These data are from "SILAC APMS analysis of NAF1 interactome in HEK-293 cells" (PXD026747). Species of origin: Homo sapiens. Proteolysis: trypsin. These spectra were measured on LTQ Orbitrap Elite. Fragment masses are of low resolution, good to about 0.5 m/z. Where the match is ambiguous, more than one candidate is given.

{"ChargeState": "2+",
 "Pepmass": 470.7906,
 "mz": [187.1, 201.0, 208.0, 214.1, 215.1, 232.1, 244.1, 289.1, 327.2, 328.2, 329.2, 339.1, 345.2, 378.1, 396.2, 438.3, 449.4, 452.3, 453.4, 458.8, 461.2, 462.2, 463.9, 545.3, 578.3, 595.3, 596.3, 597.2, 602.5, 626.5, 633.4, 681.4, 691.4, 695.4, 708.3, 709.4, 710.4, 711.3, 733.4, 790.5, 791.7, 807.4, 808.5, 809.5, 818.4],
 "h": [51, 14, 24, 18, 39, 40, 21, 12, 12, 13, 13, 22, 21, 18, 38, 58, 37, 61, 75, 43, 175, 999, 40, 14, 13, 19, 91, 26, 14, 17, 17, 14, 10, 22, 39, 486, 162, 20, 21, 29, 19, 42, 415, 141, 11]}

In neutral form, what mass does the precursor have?
Taking the proton mass 1.00728 off the m/z and then multiplying by 2 gives 939.567 Da.

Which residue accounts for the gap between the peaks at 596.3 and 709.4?
Between the peaks lies a gap of 113.1, matching leucine or isoleucine (L/I), for which the residue mass is 113.1.

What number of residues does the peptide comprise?
A total of 9 residues.

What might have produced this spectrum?
- K[+4.0251]VLEAGMGK[+4.0251] 99%

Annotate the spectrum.
208.0 is y(2); 215.1 is b(2)-NH3; 232.1 is b(2); 339.1 is y(3); 345.2 is b(3); 396.2 is y(4); 462.2 is prec-H2O^2+; 596.3 is y(6); 597.2 is y(6) M+1; 709.4 is y(7); 710.4 is y(7) M+1; 733.4 is b(7); 808.5 is y(8); 809.5 is y(8) M+1

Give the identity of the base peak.
m/z 462.2 is labelled prec-H2O^2+, which refers to the whole peptide after loss of water.

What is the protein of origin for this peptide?
Protein deacetylase HDAC6 (HDAC6, Q9UBN7), residues 873 to 881.

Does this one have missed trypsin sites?
Zero missed sites.